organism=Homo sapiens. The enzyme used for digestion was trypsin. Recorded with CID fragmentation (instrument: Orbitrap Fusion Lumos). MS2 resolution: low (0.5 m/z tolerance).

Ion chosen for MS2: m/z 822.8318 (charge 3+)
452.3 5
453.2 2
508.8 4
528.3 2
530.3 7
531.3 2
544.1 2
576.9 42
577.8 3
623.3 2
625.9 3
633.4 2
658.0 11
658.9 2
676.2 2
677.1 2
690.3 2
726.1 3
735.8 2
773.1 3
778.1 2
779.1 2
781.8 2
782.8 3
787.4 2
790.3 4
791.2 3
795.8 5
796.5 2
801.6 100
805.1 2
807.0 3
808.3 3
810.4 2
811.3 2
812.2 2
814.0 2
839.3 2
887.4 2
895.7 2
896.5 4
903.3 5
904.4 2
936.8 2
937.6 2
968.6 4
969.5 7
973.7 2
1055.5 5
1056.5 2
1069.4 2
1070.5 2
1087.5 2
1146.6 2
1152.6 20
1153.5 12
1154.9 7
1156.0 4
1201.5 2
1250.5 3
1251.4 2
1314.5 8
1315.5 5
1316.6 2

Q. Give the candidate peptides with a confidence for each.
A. [TMT6plex]-M[Oxidation]ALDNLLANLPPAK[TMT6plex]PGK[TMT6plex]
Posterior probability: 99%
Could also be: nothing close

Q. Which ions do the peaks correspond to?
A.
mz,ion
530.3,y3
531.3,y3 iso1
576.9,y7++
633.4,y8++
658.0,b10++
676.2,b4
690.3,y9++
903.3,b6
904.4,b6 iso1
1055.5,y6
1056.5,y6 iso1
1087.5,b8
1152.6,y7
1153.5,y7 iso1
1201.5,b9
1314.5,b10
1315.5,b10 iso1

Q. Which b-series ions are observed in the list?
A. b4, b6, b8, b9 and b10.

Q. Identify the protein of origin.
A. GTPase-activating protein and VPS9 domain-containing protein 1 (GAPVD1, Q14C86), residues 435 to 451.